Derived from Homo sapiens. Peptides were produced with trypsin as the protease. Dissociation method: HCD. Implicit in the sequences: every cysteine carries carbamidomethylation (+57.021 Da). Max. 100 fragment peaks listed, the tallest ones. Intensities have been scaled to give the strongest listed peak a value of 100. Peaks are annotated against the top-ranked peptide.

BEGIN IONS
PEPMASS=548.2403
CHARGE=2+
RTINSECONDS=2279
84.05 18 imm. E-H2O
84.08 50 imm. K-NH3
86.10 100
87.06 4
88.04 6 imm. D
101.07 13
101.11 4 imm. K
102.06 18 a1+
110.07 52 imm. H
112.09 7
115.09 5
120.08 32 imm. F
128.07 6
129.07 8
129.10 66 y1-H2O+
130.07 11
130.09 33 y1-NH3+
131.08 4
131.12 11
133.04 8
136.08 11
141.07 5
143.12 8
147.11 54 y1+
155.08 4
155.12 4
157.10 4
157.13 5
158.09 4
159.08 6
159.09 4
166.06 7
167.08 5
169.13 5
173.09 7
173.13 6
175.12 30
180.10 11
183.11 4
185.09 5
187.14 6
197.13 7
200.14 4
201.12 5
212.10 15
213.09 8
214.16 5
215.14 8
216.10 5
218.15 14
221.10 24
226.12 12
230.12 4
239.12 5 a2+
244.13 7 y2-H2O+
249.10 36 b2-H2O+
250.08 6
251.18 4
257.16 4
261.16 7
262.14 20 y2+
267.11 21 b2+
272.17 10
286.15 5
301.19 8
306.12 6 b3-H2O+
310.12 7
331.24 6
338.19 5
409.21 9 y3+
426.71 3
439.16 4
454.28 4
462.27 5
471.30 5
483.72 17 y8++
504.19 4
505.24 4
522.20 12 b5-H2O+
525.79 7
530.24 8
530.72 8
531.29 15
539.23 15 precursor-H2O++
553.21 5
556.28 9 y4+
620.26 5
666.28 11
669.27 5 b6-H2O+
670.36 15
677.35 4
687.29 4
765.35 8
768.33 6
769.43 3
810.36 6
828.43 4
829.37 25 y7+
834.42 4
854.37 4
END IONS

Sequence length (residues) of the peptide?
Residues: 9.

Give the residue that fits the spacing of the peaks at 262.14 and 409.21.
The residue matching the gap of 147.07 is phenylalanine (F), residue mass 147.07.

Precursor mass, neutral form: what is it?
From (m/z − 1.00728) × 2 we get 1094.466 Da.

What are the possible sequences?
- EHGTDFFDK, secure

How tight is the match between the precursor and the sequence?
With a calculated m/z of 548.2407, the error comes to -0.8 ppm.

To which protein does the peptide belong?
BRISC complex subunit Abraxas 2 (ABRAXAS2, Q15018), residues 191 to 199.

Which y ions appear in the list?
y1, y2, y3, y4, y7 and y8.

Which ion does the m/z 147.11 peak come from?
The peak at m/z 147.11 is the ion y1+, which here means the last residue (K), charge 1+.